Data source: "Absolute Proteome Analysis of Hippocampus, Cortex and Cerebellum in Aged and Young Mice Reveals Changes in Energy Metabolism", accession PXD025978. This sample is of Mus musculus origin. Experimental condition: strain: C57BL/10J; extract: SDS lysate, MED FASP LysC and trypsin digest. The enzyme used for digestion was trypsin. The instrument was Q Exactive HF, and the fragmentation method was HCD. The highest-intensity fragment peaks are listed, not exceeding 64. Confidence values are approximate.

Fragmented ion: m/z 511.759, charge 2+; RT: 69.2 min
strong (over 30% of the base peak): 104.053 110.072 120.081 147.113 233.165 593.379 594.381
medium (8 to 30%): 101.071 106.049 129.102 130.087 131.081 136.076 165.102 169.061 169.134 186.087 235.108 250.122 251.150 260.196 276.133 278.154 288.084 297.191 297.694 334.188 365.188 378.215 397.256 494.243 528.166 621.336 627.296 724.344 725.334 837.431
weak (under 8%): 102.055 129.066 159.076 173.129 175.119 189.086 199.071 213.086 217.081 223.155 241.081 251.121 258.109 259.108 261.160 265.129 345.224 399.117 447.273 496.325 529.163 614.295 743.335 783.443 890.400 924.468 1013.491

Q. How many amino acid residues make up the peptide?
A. It contains 9 residues.

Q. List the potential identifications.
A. GQLCFEGLR (almost certain)

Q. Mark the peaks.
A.
immonium F: 120.081
y7: 837.431
b2: 186.087
y6: 724.344
immonium Q: 101.071
b2-17: 169.061
y5: 621.336
immonium E: 102.055
y1: 175.119
y3: 345.224

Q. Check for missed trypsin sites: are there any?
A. None present.

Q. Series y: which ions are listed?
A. y1, y3, y5, y6 and y7.